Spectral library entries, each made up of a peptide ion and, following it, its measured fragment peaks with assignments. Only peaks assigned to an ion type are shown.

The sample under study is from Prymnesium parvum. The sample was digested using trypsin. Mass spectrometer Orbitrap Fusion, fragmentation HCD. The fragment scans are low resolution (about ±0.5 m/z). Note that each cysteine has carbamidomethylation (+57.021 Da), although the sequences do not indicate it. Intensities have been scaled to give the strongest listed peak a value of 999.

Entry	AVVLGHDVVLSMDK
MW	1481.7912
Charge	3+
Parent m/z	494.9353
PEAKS
129.09, 420 y1-18
143.13, 999 a2
147.17, 416 y1
171.13, 464 b2
262.13, 219 y2
376.15, 132 y3-17
480.10, 126 y4
489.19, 166 p-18^3
522.27, 171 y9^2
550.78, 97 y10^2
593.32, 120 y5
602.31, 105 b12-18^2
607.77, 114 y11^2
692.28, 100 y6 or b7
906.37, 72 y8
Estimated probability: 99%

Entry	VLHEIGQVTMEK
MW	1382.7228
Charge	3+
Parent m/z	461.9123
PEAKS
129.18, 665 y1-18
147.13, 494 y1
185.18, 328 a2
195.12, 96 b2-18
213.09, 134 b2
240.17, 337 b4^2
276.18, 601 y2
350.23, 656 b3
407.18, 534 y3
408.14, 128 y3+i
479.29, 809 b4
490.22, 108 y4-18
508.22, 999 y4
592.29, 378 b5
607.32, 540 y5
649.37, 316 b6
718.37, 186 y6-17
775.41, 208 y7-17
777.39, 310 b7
Estimated probability: 99%

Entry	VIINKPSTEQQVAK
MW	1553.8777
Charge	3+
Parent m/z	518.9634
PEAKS
129.11, 586 y1-18
147.17, 83 y1
185.24, 832 a2
213.15, 232 b2
218.20, 87 y2
317.23, 35 y3
445.24, 34 y4
494.27, 37 y9^2
558.27, 121 y10^2
573.31, 37 y5
615.29, 64 y11^2
671.86, 86 y12^2
702.41, 27 y6
890.47, 84 y8
969.53, 51 y9-18
987.52, 999 y9
988.50, 45 y9+i
1229.66, 23 y11
Estimated probability: 99%

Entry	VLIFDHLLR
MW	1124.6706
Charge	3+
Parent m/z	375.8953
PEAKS
110.03, 209 immonium H
120.11, 999 immonium F
175.15, 475 y1
185.18, 878 a2
213.27, 100 b2
269.65, 367 y4^2
288.22, 260 y2
318.21, 104 y5-18^2
327.21, 173 y5^2
391.77, 134 y6-18^2
400.80, 182 y6^2
401.30, 464 y3
538.31, 795 y4
653.35, 506 y5
800.36, 332 y6
Estimated probability: 99%

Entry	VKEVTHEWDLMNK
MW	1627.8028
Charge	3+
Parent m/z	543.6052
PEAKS
129.11, 629 y1-18
147.21, 117 y1
159.10, 72 immonium W
243.13, 61 y2-18
244.14, 124 y2-17
261.17, 123 y2
329.23, 84 a3
357.23, 69 b3
602.33, 999 y5-18
603.39, 62 y5-18+i
701.37, 210 y11^2
765.38, 67 y12^2
935.37, 48 y7
Estimated probability: 99%

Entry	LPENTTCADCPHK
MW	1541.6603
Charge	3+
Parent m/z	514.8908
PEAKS
129.07, 172 y1-18
130.10, 212 y1-17
147.10, 302 y1
183.14, 189 a2
211.16, 186 b2
266.15, 168 y2-18
271.12, 178 y4^2
284.19, 436 y2
340.23, 99 b3
381.20, 779 y3
444.19, 144 y7^2 or b8^2
454.21, 92 b4
477.22, 350 y12^3
523.28, 102 y4-18
537.28, 145 b5-18
541.24, 511 y4
555.22, 144 b5
602.21, 122 y10^2
638.28, 242 y5-18 or b6-18
656.32, 822 y5
715.26, 214 y12^2
727.32, 999 y6
870.43, 121 b8-17 or y7-17
887.40, 860 y7 or b8
988.45, 399 y8
1089.52, 206 y9
1203.51, 227 y10
Estimated probability: 99%